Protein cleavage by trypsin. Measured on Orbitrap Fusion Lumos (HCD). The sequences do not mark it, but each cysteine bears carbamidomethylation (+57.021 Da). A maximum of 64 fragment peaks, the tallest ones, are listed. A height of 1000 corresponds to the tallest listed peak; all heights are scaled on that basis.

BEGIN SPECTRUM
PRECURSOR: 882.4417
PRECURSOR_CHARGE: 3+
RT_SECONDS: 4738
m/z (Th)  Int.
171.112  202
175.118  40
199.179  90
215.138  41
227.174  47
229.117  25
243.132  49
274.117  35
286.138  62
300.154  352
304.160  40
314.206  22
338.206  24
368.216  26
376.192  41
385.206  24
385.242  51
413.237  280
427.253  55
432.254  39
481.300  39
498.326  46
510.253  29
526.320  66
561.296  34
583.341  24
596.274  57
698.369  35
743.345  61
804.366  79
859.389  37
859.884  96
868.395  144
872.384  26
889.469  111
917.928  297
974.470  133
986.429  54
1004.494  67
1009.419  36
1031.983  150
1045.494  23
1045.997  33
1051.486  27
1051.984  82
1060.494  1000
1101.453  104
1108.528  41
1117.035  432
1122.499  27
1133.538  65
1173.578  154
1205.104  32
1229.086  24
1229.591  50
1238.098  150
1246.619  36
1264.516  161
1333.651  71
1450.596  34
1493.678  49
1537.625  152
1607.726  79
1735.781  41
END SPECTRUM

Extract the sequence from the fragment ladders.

For precursor m/z 882.4417 and charge 3+: neutral mass 2644.303 Da.

Stepping through the y ions from the C-terminus, beginning from water plus a proton (19.018):
y1 175.118: +156.100 = R
y2 304.160: +129.042 = E
y3 432.254: +128.094 = K
y4 561.296: +129.042 = E
y? 889.469: +328.173 = residues not identified by this step
y? 1004.494: +115.025 = D
y? 1133.538: +129.044 = E
y? 1246.619: +113.081 = L/I
y? 1333.651: +87.032 = S
y? 1493.678: +160.027 = C(+57.02)
y? 1607.726: +114.048 = N
y? 1735.781: +128.055 = Q
Remaining mass between the last y ion and MH+: 909.53 = residues not identified by this step

The b ions, taken from the N-terminus, build up from a proton (1.007):
b2 171.112: +170.105 = a gap that could be A + V, or G + L/I
b3 300.154: +129.042 = E
b4 413.237: +113.083 = L/I
b5 526.320: +113.083 = L/I
b6 583.341: +57.021 = G
b7 698.369: +115.028 = D

Given the precursor mass, the b ion at 698.369 and the y ion at 1735.781 break bonds that are 212.17 apart: a gap that could be L/I + V

Together the steps give [170.105 Da]ELLGD[212.17 Da]QNCSLED[328.173 Da]EKER, with each open stretch written as its mass. L stands for leucine or isoleucine, which have the same mass.

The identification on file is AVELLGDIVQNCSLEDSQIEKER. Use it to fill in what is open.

- AV: calculated 170.106, observed 170.105
- IV: calculated 212.152, observed 212.17
- SQI: calculated 328.175, observed 328.173
Whole peptide: calculated 2644.301 Da, measured 2644.303.

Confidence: very high
Peak identities:
171.11	b2
175.12	y1
215.14	int EL-CO
229.12	int VE
243.13	int EL
286.14	int LGD
300.15	b3
304.16	y2
385.21	int GDIV
385.24	a4
413.24	b4
432.25	y3
498.33	a5
526.32	b5
561.30	y4
583.34	b6
698.37	b7
804.37	y13++
859.39	y14-H2O++
859.88	y14-NH3++
868.40	y14++
889.47	y7
917.93	y15++
974.47	y16++
1004.49	y8
1031.98	y17++
1051.49	y18-H2O++
1051.98	y18-NH3++
1060.49	y18++
1108.53	y19-NH3++
1117.04	y19++
1133.54	y9
1173.58	y20++
1229.09	y21-H2O++
1229.59	y10-NH3
1238.10	y21++
1246.62	y10
1333.65	y11
1493.68	y12
1607.73	y13
1735.78	y14
Likely interfering peptide: LISWYDNEFGYSNR, charge 2, m/z 882.41; its peaks: b2 227.17, b3 314.21, y3 376.19, y5 596.27, y6 743.35, y7 872.38, y8 986.43, y9 1101.45, y10 1264.52, y11 1450.60, y12 1537.63